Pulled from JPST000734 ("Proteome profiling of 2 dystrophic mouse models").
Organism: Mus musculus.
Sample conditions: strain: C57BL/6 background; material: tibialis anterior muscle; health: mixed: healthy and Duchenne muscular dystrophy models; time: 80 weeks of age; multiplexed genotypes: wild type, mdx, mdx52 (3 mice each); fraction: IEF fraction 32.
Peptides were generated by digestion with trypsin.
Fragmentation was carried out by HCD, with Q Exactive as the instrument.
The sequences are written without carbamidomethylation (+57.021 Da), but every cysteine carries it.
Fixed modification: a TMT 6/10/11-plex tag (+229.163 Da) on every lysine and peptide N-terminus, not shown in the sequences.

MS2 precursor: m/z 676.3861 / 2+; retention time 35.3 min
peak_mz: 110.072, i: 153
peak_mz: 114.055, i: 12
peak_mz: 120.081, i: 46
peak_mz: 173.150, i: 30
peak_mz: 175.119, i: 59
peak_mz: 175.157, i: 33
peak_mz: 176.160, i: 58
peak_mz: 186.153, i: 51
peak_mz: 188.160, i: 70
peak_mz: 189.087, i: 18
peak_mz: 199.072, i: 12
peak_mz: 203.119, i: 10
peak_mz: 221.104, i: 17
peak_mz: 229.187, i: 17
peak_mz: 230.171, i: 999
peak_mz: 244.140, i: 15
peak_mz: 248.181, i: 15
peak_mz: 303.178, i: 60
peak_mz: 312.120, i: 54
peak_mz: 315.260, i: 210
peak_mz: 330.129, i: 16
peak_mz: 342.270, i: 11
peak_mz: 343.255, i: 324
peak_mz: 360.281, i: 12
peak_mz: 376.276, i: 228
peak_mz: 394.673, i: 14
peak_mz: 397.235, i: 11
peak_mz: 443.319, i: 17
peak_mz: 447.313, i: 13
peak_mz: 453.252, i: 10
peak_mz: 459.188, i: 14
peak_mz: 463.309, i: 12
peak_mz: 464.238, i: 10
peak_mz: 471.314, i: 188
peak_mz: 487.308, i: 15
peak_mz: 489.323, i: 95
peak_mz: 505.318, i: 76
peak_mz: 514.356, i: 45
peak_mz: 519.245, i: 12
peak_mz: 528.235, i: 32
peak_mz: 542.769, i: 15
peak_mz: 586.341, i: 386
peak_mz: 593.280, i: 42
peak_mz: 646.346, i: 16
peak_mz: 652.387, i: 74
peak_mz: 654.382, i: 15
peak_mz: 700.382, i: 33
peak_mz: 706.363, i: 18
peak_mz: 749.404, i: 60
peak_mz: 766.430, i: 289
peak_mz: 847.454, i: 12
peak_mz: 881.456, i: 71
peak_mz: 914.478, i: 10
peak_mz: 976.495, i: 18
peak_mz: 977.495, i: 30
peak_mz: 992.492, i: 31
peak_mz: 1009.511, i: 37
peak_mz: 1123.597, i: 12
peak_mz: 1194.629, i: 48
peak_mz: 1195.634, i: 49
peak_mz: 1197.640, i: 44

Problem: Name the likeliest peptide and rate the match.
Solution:
- IQN[Deamidated]NFEK - 99%

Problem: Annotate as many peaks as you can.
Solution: 230.171 whole tag | 586.341 b3 | 343.255 b1 | 766.430 y4 | 376.276 y1 | 315.260 a1 | 471.314 b2 | 505.318 y2 | 652.387 y3 | 881.456 y5 | 749.404 y4-NH3 | 120.081 imm(F) | 1009.511 y6 | 700.382 b4 | 992.492 y6-NH3 | 976.495 b6 | 443.319 a2 | 487.308 y2-H2O | 847.454 b5

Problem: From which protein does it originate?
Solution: Glycogen debranching enzyme (Agl, F8VPN4), residues 1331 to 1337.

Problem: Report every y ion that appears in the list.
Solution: y1, y2, y3, y4, y5 and y6.

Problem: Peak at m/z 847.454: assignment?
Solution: Peak m/z 847.454 -> b5: the first 5 residues (IQNNF), charge 1+.